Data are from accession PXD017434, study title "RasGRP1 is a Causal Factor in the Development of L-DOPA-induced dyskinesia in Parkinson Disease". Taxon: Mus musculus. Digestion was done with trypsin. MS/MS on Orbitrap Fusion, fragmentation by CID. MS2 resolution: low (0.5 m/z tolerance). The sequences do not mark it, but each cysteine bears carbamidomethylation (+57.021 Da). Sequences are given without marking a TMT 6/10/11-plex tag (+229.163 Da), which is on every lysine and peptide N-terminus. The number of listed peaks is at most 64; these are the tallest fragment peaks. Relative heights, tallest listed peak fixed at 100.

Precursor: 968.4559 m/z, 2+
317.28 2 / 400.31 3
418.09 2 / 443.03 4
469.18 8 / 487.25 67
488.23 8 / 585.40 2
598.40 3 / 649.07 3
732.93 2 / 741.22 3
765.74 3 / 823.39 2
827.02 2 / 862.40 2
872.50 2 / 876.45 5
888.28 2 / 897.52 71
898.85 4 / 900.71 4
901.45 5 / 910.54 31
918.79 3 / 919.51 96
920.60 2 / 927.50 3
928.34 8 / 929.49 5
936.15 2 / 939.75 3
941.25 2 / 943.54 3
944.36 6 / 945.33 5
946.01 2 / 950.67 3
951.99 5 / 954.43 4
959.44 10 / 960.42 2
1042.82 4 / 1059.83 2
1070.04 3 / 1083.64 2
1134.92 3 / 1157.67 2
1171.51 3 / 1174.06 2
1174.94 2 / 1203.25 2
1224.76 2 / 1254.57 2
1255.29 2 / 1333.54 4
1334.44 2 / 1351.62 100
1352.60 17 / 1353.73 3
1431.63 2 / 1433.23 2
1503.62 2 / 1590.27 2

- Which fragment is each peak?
  y12 = 1351.62, y12-H2O = 1333.54, b2-H2O = 400.31, b9-H2O = 1171.51, b3-H3PO4 or y8++ = 487.25, precursor-H3PO4++ = 919.51, precursor-H2O++ = 959.44, y12-H2O isotope = 1334.44, y12 isotope = 1352.60

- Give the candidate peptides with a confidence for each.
  STS[+79.9663]PPPSPEVWAESR
ID confidence: 0.90